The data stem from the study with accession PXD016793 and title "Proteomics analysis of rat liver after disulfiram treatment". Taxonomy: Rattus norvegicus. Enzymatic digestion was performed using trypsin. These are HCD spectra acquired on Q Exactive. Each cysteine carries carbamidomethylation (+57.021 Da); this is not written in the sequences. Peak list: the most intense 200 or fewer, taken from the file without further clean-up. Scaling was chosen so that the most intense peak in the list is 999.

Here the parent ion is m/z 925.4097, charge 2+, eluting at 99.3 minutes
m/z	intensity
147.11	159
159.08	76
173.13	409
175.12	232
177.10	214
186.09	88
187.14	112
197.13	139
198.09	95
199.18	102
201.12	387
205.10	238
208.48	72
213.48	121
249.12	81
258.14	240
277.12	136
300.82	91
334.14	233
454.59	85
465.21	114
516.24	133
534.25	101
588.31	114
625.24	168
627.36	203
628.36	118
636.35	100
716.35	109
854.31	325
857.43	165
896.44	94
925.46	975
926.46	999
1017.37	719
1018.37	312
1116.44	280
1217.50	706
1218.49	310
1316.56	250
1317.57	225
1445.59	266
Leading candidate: SLGFEVTVYNDCSCAK
Conf.: 0.99
Competing matches: none
Modified residues: only the fixed ones | Molecular formula: C78H120N20O28S2 | Share of listed intensity explained: 57% | Bond coverage: 11 of 15 | Taxon: Rattus norvegicus | Precursor neutral mass: 1848.805 Da
Peak labels:
y1: 147.11
a2: 173.13
GF-CO internal: 177.10
b2: 201.12
GF internal: 205.10
FE-CO internal: 249.12
b3: 258.14
FE internal: 277.12
GFE internal: 334.14
y4: 465.21
b5-H2O: 516.24
b5: 534.25
y5: 625.24
b7-H2O: 716.35
y7: 854.31
y8: 1017.37
y8 13C: 1018.37
y9: 1116.44
y10: 1217.50
y11: 1316.56
y11 13C: 1317.57
y12: 1445.59